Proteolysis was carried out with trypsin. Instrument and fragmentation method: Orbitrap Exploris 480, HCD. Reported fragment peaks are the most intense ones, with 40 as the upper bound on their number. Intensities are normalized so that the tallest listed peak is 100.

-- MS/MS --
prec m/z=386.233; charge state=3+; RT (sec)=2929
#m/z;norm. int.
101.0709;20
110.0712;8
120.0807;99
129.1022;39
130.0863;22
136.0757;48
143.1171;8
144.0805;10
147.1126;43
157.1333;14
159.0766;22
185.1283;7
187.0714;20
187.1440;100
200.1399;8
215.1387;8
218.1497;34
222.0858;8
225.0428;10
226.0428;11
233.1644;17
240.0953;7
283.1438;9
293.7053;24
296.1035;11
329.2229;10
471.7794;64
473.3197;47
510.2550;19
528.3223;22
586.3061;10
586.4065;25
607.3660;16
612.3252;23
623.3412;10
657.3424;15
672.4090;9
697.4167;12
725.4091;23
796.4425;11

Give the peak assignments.
a2 at 187.1440 | immonium F at 120.0807 | y8++ at 471.7794 | y1 at 147.1126 | y1-H2O at 129.1022 | y2 at 218.1497 | y9++ at 528.3223 | y1-NH3 at 130.0863 | internal IA-CO at 157.1333 | y6 at 672.4090 | b2 at 215.1387 | y2-H2O at 200.1399 | internal IA at 185.1283

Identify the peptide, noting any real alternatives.
TINRPPFIAK
Chance of being right: 0.99

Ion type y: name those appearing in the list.
y1, y2, y6, y8 and y9.

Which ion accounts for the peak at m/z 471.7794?
The m/z 471.7794 peak is y8++, meaning the last 8 residues (NRPPFIAK), charge 2+.

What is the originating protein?
TlpA family protein disulfide reductase (DW712_17270, A0A414L5C7, Bacteroides intestinalis), residues 24 to 33 (shared; other genes: 5).